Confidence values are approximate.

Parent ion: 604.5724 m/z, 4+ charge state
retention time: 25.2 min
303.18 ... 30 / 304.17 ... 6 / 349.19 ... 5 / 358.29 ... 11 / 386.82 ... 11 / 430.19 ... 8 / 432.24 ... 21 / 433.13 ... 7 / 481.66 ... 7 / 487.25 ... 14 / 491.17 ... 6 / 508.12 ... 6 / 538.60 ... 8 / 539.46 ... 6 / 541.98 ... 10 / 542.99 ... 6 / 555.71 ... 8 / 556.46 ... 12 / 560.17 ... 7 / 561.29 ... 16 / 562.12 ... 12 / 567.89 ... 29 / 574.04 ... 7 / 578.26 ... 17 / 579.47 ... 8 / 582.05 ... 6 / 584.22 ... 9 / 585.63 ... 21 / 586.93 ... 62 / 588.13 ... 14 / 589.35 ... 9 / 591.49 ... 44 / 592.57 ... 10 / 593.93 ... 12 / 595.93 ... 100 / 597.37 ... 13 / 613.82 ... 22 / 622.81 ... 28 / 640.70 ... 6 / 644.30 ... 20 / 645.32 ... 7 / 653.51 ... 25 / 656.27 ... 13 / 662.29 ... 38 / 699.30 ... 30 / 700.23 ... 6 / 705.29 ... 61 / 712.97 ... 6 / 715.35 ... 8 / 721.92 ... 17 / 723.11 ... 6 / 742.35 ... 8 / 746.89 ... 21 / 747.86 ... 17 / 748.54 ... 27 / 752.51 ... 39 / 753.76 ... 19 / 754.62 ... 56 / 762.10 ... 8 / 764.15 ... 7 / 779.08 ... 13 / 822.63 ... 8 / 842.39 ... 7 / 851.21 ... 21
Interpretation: (+304.21)-SVSHGSNHTQK(+304.21)PDEQR, probability 99%
Formula: C88[13C]14H165N29[15N]4O34 | Monoisotopic mass: 2414.2548 Da | Error: +2.4 ppm | Explained intensity: 35% | Source protein: Protein PRRC2C (PRRC2C, Q9Y520) | Position in protein: 924-939 | Neutral mass: 2414.260 Da | Order not fixed by the main ion series: S1-V2, T9-K11, P12-D13, Q15-R16
Fragment annotation:
y2+	303.18
b4++	358.29
b5++	386.82
y3+	432.24
y3+ iso1	433.13
b7++	487.25
b2+	491.17
b8++	555.71
b3+	578.26
b11+++	591.49
y5+	644.30
y5+ iso1	645.32
y8++	653.51
b13+++	662.29
b14+++	705.29
b4+	715.35
y9++	721.92
y10++	779.08
y11++	822.63
y12++	851.21

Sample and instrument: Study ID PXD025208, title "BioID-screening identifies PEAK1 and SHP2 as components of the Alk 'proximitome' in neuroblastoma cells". Organism of origin: Homo sapiens. The sample: strain: neuroblastoma cell line expressing inducible ALK-BirA*; material: cells; extract: streptavidin pull-down of biotinylated proteins. For digestion, trypsin was used. Data were collected with CID fragmentation on Orbitrap Fusion Lumos. Low-resolution MS/MS; allow 0.5 m/z on fragment masses.